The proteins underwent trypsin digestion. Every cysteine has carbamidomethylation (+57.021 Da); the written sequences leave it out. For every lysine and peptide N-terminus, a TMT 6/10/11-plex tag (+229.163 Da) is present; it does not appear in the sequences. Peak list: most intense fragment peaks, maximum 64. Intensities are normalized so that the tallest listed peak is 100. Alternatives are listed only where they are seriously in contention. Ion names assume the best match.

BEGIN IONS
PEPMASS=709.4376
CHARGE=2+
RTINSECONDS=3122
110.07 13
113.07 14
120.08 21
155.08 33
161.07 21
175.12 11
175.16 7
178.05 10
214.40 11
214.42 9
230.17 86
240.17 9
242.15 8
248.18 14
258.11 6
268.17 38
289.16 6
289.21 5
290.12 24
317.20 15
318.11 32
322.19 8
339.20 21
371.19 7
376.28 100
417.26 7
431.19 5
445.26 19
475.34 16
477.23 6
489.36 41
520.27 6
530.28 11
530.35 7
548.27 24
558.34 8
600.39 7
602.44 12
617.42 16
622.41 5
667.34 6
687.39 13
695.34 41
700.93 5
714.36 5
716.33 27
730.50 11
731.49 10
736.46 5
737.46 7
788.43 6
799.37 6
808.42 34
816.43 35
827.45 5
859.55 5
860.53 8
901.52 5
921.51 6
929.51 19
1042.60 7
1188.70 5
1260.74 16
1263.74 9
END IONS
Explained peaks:
- 376.28: y1
- 489.36: y2
- 602.44: y3
- 731.49: y4
- 860.53: y5
- 317.20: b1
- 445.26: b2
- 558.34: b3
- 687.39: b4
- 816.43: b5
- 929.51: b6
- 1042.60: b7
- 289.21: a1
- 417.26: a2
- 530.35: a3
- 788.43: a5
- 901.52: a6
- 700.93: precursor-NH3²⁺
- 371.19: int(QLE)
- 230.17: cleaved tag
Top hit: SQLEEIIK (high, 99%)
Mods: only the fixed ones; Precursor neutral mass: 1416.861 Da; Residues whose order the peaks leave open: none
Probable co-eluting peptide: SCAFLIADGVM(ox)PSNENR [z=3] - y1 175.12, y2 289.16, b2 477.23, b3 548.27, b4 695.34, y6 716.33, b5 808.42, b6 921.51